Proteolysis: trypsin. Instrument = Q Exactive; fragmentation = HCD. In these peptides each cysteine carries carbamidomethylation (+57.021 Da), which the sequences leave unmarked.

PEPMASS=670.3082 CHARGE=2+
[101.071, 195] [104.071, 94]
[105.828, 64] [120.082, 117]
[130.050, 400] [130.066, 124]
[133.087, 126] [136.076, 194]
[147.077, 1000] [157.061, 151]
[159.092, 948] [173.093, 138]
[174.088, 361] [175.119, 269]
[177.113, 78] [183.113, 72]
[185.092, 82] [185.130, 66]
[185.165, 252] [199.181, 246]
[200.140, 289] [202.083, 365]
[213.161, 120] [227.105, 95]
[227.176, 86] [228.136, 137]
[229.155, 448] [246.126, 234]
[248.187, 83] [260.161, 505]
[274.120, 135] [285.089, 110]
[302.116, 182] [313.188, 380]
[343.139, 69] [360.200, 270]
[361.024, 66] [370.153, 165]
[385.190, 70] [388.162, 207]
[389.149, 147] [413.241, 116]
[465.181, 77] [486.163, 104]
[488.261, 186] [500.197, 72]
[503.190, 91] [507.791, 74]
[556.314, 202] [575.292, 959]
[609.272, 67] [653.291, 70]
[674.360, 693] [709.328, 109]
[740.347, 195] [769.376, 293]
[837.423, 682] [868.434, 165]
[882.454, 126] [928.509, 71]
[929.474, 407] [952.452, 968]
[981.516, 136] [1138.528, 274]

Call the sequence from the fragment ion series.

The 2+ precursor at m/z 670.3082 corresponds to a neutral mass of 1338.602 Da.

In the y series, reading runs from the C-terminus and begins at water plus a proton (19.018):
y1 175.119: +156.101 = R
y3 360.200: +185.081 = possibly A + N, or G + Q
y4 488.261: +128.061 = Q
y5 575.292: +87.031 = S
y6 674.360: +99.068 = V
y7 837.423: +163.063 = Y
y8 952.452: +115.029 = D
y9 1138.528: +186.076 = W
Between the last y ion and the whole peptide (MH+): 201.08 = possibly N + S

b ladder (N-terminus first), start = proton (1.007):
b2 202.083: +201.076 = possibly N + S
b3 388.162: +186.079 = W
b4 503.190: +115.028 = D

Reading, N- to C-terminus: <201.076>WDYVSQ<185.081>R (unresolved stretches are given as masses).

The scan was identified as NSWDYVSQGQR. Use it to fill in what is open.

The gap of 201.076 is NS, calculated 201.075.
The gap of 185.081 is GQ, calculated 185.080.
The whole peptide comes to 1338.595 Da, against 1338.602 measured.

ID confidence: secure
What each peak is: 952.45 [y8], 575.29 [y5], 159.09 [imm. W], 674.36 [y6], 837.42 [y7], 202.08 [b2], 174.09 [a2], 1138.53 [y9], 360.20 [y3], 175.12 [y1], 246.13 [internal SW-28], 388.16 [b3], 101.07 [imm. Q], 136.08 [imm. Y], 488.26 [y4], 302.12 [internal WD], 370.15 [b3-18], 389.15 [internal SWD], 274.12 [internal SW], 486.16 [b4-17], 503.19 [b4], 465.18 [internal WDY]